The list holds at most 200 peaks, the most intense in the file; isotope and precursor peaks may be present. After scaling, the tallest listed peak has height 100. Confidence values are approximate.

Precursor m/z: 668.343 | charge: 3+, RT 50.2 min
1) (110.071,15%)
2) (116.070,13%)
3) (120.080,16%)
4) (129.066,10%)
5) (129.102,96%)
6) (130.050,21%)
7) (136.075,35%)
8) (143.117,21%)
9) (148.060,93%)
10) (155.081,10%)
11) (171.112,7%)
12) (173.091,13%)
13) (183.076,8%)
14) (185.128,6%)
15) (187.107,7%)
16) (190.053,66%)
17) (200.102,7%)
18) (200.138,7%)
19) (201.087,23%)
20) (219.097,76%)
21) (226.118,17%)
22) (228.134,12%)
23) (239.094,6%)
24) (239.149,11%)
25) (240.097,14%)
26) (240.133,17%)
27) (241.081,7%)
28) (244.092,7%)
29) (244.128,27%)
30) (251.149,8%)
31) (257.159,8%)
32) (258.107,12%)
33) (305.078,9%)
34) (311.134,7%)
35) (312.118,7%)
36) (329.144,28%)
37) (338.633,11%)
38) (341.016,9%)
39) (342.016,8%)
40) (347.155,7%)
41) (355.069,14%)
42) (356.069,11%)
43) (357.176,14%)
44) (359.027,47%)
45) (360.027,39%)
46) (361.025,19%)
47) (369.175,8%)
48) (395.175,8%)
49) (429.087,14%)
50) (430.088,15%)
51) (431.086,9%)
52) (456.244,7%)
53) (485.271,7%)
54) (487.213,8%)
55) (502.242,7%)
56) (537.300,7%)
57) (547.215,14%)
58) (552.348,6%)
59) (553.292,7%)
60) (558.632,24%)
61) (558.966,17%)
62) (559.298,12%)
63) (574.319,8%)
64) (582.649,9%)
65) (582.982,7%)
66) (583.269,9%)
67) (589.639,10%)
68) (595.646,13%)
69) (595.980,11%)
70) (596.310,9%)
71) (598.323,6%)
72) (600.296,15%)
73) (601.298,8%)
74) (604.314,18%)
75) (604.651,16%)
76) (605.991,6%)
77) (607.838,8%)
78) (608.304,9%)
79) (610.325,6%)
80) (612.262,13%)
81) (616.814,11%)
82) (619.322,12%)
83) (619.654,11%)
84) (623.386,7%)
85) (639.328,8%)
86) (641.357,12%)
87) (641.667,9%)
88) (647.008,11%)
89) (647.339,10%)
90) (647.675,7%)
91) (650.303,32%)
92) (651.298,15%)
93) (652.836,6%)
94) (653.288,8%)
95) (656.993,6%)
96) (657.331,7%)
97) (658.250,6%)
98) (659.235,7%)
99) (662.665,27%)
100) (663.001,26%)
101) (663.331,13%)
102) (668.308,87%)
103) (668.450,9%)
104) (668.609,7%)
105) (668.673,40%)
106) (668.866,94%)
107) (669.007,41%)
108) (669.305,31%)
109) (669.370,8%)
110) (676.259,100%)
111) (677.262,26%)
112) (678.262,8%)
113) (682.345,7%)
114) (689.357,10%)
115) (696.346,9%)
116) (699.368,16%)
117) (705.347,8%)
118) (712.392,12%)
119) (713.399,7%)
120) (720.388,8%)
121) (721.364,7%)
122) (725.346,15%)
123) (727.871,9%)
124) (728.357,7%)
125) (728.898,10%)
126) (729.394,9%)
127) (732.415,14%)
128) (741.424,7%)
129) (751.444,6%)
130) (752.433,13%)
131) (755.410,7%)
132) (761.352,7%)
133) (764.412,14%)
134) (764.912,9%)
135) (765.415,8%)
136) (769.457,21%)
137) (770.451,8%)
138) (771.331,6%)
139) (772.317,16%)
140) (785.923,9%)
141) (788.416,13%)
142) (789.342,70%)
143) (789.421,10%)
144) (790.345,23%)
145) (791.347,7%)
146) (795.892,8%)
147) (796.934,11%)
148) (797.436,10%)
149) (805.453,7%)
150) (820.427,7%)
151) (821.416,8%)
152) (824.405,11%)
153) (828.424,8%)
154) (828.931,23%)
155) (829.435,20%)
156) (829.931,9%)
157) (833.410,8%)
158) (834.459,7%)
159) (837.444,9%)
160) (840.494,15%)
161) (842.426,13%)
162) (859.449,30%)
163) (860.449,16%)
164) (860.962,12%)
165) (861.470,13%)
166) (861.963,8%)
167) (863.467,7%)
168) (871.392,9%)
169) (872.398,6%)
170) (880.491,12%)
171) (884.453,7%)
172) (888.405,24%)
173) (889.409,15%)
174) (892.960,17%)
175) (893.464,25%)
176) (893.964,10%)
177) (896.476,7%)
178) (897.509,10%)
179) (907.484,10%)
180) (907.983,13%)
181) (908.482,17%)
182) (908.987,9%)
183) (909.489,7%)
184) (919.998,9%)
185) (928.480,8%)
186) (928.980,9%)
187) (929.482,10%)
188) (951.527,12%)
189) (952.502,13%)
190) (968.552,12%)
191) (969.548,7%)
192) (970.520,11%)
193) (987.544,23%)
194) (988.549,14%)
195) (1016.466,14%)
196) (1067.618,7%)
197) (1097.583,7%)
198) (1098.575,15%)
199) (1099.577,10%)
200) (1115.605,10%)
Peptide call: [Acetyl]-M[Oxidation]DKNELVQKAKLAEQAE
Probability correct: 0.99
Other contenders: none found
Modified residues: acetylation on the N-terminus and oxidation on M1 | Intensity explained: 47% | Bond coverage: 15 of 16 | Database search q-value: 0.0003 | Source protein: 14-3-3 protein zeta/delta (YWHAZ, P63104) | Measured neutral mass: 2002.007 Da | Stretches of unproven order: K11-L12
Peak annotations: 676.259 is b5 | 148.060 is y1 | 219.097 is y2 | 789.342 is b6 | 190.053 is b1 | 859.449 is y8 | 329.144 is y3-H2O | 662.665 is precursor-NH3+++ | 244.128 is internal DK | 677.262 is b5 M+1 | 663.001 is precursor-NH3+++ M+1 | 893.464 is b15++ M+1 | 888.405 is b7 | 987.544 is y9 | 790.345 is b6 M+1 | 201.087 is y2-H2O | 828.931 is b14++ | 130.050 is y1-H2O | 829.435 is b14++ M+1 | 908.482 is y16++ M+2 | 892.960 is b15++ | 860.449 is y8 M+1 | 772.317 is b6-NH3 | 1098.575 is y10-NH3 | 725.346 is b6-CH4SO | 889.409 is b7 M+1 | 988.549 is y9 M+1 | 1016.466 is b8 | 547.215 is b4 | 357.176 is internal NEL | 240.097 is internal EQ-H2O | 764.412 is b13++ | 663.331 is precursor-NH3+++ M+2 | 842.426 is y8-NH3 | 788.416 is y7 | 907.983 is y16++ M+1 | 612.262 is b5-CH4SO | 258.107 is internal EQ | 228.134 is internal VQ | 338.633 is b5++ | 970.520 is y9-NH3 | 647.008 is precursor-CH4SO+++ | 1115.605 is y10 | 728.898 is b12++ | 893.964 is b15++ M+2 | 647.339 is precursor-CH4SO+++ M+1 | 907.484 is y16++ | 1099.577 is y10-NH3 M+1 | 789.421 is y7 M+1 | 929.482 is b16++ M+2 | 608.304 is b10++ | 928.980 is b16++ M+1 | 908.987 is y16++ M+3 | 305.078 is b2 | 785.923 is y14++ | 829.931 is b14++ M+2 | 871.392 is b7-NH3 | 729.394 is b12++ M+1 | 764.912 is b13++ M+1 | 369.175 is b3-CH4SO | 928.480 is b16++ | 765.415 is b13++ M+2 | 395.175 is b6++ | 257.159 is internal QK | 487.213 is internal DKNE | 607.838 is y11++ | 678.262 is b5 M+2 | 244.092 is internal NE | 884.453 is b15-NH3++ | 485.271 is y9-H2O++ | 761.352 is a6 | 200.102 is internal QA | 1097.583 is y10-H2O | 647.675 is precursor-CH4SO+++ M+2 | 456.244 is internal NELV | 659.235 is b5-NH3 | 241.081 is b2-CH4SO | 200.138 is internal KA | 347.155 is y3 | 755.410 is b13-H2O++ | 791.347 is b6 M+2 | 185.128 is internal LA | 771.331 is b6-H2O | 658.250 is b5-H2O | 872.398 is b7-NH3 M+1

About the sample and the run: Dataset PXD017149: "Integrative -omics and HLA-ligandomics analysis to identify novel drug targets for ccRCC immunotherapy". Sample origin: Homo sapiens. The experiment did not involve protease digestion of the sample. Instrument = LTQ Orbitrap; fragmentation = HCD.